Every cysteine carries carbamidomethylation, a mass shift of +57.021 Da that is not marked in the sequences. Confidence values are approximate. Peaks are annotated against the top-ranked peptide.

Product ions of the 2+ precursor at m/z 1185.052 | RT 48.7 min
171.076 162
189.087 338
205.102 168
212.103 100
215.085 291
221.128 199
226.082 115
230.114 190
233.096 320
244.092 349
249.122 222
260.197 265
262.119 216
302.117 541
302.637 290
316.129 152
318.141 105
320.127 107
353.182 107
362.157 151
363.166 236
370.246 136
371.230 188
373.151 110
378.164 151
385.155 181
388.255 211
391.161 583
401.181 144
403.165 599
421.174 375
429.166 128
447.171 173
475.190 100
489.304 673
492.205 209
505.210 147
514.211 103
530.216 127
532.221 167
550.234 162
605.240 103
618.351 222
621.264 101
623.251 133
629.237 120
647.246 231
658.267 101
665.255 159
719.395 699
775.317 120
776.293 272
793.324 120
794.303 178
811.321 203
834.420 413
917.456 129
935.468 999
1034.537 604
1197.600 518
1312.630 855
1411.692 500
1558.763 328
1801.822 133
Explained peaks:
260.197 y2 +LK
388.255 y3 +Q
489.304 y4 +T
618.351 y5 +E
719.395 y6 +T
834.420 y7 +D
935.468 y8 +T
1034.537 y9 +V
1197.600 y10 +Y
1312.630 y11 +D
1411.692 y12 +V
1558.763 y13 +F
189.087 b2 +ST
320.127 b3 +M
421.174 b4 +T
811.321 b7 +FNE
370.246 y3-H2O
371.230 y3-NH3
917.456 y8-H2O
171.076 b2-H2O
302.117 b3-H2O
403.165 b4-H2O
550.234 b5-H2O
665.255 b6-NH3
793.324 b7-H2O
794.303 b7-NH3
205.102 internal TM-CO
212.103 internal TQ-H2O
215.085 internal TM-H2O
221.128 internal TF-CO
226.082 internal NE-H2O
230.114 internal TQ
233.096 internal TM
244.092 internal NE
249.122 internal TF
262.119 internal FN
363.166 internal TFN
373.151 internal FNE-H2O
378.164 internal VDY
391.161 internal FNE
447.171 internal TDTE
Matches: {"STMTFNEFVDYVTDTETQLK": 0.99}
Modified residues: none
Chemical formula: C104H157N23O38S
Share of listed intensity explained: 79%
Backbone bonds with an ion: 15 of 19
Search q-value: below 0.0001
Species: Echinococcus multilocularis
Measured neutral mass: 2368.089 Da
Order not fixed by the main ion series: S1-T2, F5-E7, L19-K20

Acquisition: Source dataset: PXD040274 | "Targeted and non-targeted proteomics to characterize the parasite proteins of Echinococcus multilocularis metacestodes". This one is from Echinococcus multilocularis. Experimental condition: material: metacestode vesicle tissue; method: nanoLC C18, Q Exactive, data-dependent label-free. The protein sample was treated with trypsin for digestion. Fragmentation by HCD.